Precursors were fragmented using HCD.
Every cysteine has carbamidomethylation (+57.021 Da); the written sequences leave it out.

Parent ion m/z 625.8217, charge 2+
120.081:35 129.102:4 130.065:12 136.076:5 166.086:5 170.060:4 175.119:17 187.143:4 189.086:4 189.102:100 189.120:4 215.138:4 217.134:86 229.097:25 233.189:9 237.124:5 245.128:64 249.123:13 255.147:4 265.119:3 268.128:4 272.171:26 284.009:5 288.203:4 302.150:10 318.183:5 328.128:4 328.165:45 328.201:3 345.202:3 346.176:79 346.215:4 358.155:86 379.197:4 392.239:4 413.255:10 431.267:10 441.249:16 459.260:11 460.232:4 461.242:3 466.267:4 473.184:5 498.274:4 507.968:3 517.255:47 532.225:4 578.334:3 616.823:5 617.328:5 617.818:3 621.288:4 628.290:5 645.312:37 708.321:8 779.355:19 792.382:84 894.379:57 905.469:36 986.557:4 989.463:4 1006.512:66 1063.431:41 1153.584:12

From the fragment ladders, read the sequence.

Neutral precursor mass: 1249.629 Da, from m/z 625.8217 at charge 2+.

y ladder from the C-terminus, baseline water + proton = 19.018:
y1 175.119: +156.101 = R
y2 272.171: +97.052 = P
y4 460.232: +188.061 = a gap (could be G + M, or S + T, in either order)
y5 517.255: +57.023 = G
y6 645.312: +128.057 = Q
y7 792.382: +147.070 = F
y8 905.469: +113.087 = L/I
y9 1006.512: +101.043 = T
y10 1153.584: +147.072 = F
Taking the last y ion from MH+ leaves 97.05 = P

b fragments, read from the N-terminus, starting with one proton (1.007):
b2 245.128: +244.121 = a gap (could be F + P, or L/I + M, in either order)
b3 346.176: +101.048 = T
b4 459.260: +113.084 = L/I

Result: PFTLFQG[188.061 Da]PR, incomplete where a mass is shown. Each L may be isoleucine.

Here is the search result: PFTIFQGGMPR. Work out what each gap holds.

The gap of 188.061 is GM, calculated 188.062.
Total: 1249.628 Da calculated, 1249.629 Da from the precursor.

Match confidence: confident
Peak annotations: 120.081 = immonium F | 175.119 = y1 | 187.143 = int. TI-CO | 215.138 = int. TI | 217.134 = a2 | 245.128 = b2 | 249.123 = int. FT | 255.147 = y2-NH3 | 272.171 = y2 | 318.183 = a3 | 328.165 = b3-H2O | 346.176 = b3 | 431.267 = a4 | 441.249 = b4-H2O | 459.260 = b4 | 460.232 = y4 | 517.255 = y5 | 628.290 = y6-NH3 | 645.312 = y6 | 792.382 = y7 | 905.469 = y8 | 1006.512 = y9 | 1153.584 = y10